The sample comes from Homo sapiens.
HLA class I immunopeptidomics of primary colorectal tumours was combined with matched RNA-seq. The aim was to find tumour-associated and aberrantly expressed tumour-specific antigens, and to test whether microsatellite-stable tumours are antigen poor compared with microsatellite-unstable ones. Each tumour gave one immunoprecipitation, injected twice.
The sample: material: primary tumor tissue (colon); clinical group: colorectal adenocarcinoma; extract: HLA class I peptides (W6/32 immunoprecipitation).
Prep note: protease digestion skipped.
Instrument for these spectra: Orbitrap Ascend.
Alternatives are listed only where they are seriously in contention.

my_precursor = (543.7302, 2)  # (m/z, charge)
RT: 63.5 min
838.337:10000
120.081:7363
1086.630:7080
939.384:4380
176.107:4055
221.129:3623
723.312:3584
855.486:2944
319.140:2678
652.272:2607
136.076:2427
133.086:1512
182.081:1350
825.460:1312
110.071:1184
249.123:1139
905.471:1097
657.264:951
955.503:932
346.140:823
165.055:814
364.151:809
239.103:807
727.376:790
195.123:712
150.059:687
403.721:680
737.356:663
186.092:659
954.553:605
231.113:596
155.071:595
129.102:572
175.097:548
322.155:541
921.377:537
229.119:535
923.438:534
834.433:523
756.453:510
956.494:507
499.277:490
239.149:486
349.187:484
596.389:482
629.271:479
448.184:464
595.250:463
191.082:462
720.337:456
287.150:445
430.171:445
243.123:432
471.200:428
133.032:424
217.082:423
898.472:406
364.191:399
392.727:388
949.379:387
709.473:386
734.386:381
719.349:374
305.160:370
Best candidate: FTDAGFEHY
Confidence: very high
Mods: none
Molecular formula: C51H63N11O16
Precursor mass error: +0.4 ppm
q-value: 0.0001
Protein match: Dual specificity protein phosphatase CDC14A (CDC14A, Q9UNH5)
Organism: Homo sapiens
Order taken from the database: none
Peaks accounted for: 838.337 y7; 120.081 imm F; 939.384 y8; 221.129 a2; 723.312 y6; 319.140 y2; 652.272 y5; 136.076 imm Y; 182.081 y1; 110.071 imm H; 249.123 b2; 346.140 b3-H2O; 364.151 b3; 231.113 b2-H2O; 921.377 y8-H2O; 448.184 y3; 595.250 y4; 430.171 y3-H2O; 471.200 int. GFEH; 217.082 int. TD